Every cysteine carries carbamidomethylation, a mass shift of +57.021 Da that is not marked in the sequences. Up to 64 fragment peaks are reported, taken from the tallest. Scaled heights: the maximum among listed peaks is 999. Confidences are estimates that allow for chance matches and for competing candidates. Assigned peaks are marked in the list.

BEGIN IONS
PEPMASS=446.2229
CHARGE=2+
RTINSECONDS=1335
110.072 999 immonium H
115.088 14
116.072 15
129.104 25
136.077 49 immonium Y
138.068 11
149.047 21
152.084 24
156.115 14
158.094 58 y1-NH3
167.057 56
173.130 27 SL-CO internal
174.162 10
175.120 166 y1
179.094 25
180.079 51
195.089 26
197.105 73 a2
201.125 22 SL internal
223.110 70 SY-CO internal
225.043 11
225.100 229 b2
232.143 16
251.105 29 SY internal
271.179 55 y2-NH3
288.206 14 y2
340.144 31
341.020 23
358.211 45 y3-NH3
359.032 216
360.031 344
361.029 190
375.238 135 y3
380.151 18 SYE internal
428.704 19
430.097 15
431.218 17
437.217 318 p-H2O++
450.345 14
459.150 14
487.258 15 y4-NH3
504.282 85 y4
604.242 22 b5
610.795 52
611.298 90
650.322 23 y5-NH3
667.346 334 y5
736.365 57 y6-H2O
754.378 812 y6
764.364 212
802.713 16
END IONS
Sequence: HSYESLR
Match confidence: 0.99
PTMs: none
Calculated mass: 890.4246 Da
Matched intensity: 70%
Source protein: Delta(3,5)-Delta(2,4)-dienoyl-CoA isomerase, mitochondrial (ECH1, Q13011)
Species: Homo sapiens
Measured neutral mass: 890.431 Da
Order not fixed by the main ion series: none

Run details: Derived from Homo sapiens. These are HCD spectra.